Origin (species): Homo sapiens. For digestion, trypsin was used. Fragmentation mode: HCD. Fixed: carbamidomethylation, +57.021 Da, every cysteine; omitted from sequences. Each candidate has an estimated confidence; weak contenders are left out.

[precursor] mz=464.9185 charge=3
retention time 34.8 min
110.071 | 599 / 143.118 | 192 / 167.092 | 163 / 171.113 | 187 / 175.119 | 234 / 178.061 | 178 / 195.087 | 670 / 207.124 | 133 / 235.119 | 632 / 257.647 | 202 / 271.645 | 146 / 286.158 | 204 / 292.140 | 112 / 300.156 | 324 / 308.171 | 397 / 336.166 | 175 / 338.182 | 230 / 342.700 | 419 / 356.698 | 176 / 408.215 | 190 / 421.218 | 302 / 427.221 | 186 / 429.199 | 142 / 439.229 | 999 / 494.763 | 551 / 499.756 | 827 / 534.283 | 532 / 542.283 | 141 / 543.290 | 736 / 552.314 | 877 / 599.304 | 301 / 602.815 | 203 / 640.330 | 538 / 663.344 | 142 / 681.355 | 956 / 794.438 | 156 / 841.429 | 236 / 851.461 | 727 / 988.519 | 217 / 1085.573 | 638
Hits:
- IGHPHGLQ(deam)ITYR, 0.99
PTMs: deamidation on Q8 | Elemental formula: C63H97N19O17 | Organism: Homo sapiens | Neutral mass: 1391.734 Da
Fragment assignments:
- 175.119: y1 +R
- 338.182: y2 +Y
- 439.229: y3 +T
- 552.314: y4 +I
- 681.355: y5 +Q(deam)
- 794.438: y6 +L
- 851.461: y7 +G
- 988.519: y8 +H
- 494.763: y8 2+
- 1085.573: y9 +P
- 543.290: y9 2+
- 408.215: y10 3+ +H
- 640.330: y11 2+ +G
- 427.221: y11 3+
- 171.113: b2 +IG
- 308.171: b3 +H
- 542.283: b5 +PH
- 271.645: b5 2+
- 599.304: b6 +G
- 300.156: b6 2+
- 356.698: b7 2+ +L
- 841.429: b8 +Q(deam)
- 421.218: b8 2+
- 663.344: y5-H2O
- 534.283: y9-H2O 2+
- 602.815: y10-H2O 2+
- 143.118: a2
- 167.092: int. GH-CO
- 195.087: int. GH
- 207.124: int. HP-CO
- 235.119: int. HP
- 292.140: int. GHP
- 429.199: int. GHPH
- 110.071: imm. H